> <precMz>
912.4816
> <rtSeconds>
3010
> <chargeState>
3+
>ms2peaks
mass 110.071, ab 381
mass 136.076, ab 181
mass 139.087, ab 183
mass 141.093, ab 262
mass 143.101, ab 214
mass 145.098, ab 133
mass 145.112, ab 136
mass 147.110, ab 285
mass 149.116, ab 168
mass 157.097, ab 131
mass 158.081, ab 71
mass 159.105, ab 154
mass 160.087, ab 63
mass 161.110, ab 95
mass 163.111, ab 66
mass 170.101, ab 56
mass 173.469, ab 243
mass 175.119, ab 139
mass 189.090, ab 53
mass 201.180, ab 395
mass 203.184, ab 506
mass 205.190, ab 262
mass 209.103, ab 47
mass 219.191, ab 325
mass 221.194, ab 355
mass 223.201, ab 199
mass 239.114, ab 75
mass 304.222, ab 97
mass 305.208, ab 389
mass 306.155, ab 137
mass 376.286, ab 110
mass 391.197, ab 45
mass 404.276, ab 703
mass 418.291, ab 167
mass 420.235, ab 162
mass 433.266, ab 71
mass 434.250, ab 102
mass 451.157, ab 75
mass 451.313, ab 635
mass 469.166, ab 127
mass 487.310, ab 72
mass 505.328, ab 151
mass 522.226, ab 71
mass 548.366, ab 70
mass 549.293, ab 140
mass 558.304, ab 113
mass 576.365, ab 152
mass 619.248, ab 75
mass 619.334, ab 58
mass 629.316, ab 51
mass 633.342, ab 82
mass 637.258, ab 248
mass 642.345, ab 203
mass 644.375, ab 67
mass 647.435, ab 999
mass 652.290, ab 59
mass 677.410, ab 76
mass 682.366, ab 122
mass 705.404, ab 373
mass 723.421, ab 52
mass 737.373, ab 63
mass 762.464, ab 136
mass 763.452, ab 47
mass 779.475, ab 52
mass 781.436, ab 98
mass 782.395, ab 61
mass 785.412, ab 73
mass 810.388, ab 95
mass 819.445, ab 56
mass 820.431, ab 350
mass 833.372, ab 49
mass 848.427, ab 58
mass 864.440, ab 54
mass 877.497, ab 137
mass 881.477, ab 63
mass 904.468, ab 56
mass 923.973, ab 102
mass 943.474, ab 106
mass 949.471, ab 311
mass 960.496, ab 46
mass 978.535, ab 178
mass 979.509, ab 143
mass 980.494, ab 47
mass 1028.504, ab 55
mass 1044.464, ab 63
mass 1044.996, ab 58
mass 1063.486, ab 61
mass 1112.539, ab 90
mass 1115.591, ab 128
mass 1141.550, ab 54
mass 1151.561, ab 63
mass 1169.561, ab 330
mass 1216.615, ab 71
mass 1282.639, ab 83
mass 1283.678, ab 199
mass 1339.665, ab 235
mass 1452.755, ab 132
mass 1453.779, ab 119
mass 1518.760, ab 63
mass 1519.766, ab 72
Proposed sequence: [+304.2054]-VTAEN[+0.9840]EYGIGLPAHTDDPVK[+304.2054] [0.98]
PTMs: an iTRAQ 8-plex tag on the N-terminus, deamidation on N5 and an iTRAQ 8-plex tag on K20; Chemical formula: C107[13C]14H191N29[15N]2O40; Error: -1.7 ppm; Intensity explained: 50%; Backbone bonds with an ion: 17 of 19; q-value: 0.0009
Marked peaks: 110.071: immonium H | 136.076: immonium Y | 209.103: int(AH) | 239.114: int(HT) | 306.155: int(PAH) | 376.286: a1 | 391.197: int(YGIG) | 404.276: b1 | 451.313: y1 | 469.166: int(HTDD) | 487.310: b2-H2O | 505.328: b2 | 522.226: int(PAHTD) | 548.366: a3 | 549.293: y7-H2O++ | 558.304: y7++ | 576.365: b3 | 633.342: y9-H2O++ | 637.258: int(PAHTDD) | 642.345: y9++ | 647.435: y3 | 677.410: a4 | 705.404: b4 | 762.464: y4 | 820.431: b5 | 877.497: y5 | 949.471: b6 | 978.535: y6 | 1044.996: b17++ | 1112.539: b7 | 1115.591: y7 | 1151.561: b8-H2O | 1169.561: b8 | 1282.639: b9 | 1283.678: y9 | 1339.665: b10 | 1452.755: b11 | 1453.779: y11

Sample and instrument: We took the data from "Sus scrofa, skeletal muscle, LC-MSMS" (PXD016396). The sample was sourced from Sus scrofa domesticus. The sample: run type: fraction series; strain: Duroc x Landrace x Large White crossbred; material: longissimus dorsi skeletal muscle; multiplexed diets: control (1.31% lysine), lysine deficiency (0.83% lysine), lysine rescue, pooled reference; fraction: 8. The proteins underwent trypsin digestion. These are HCD spectra acquired on Orbitrap Fusion.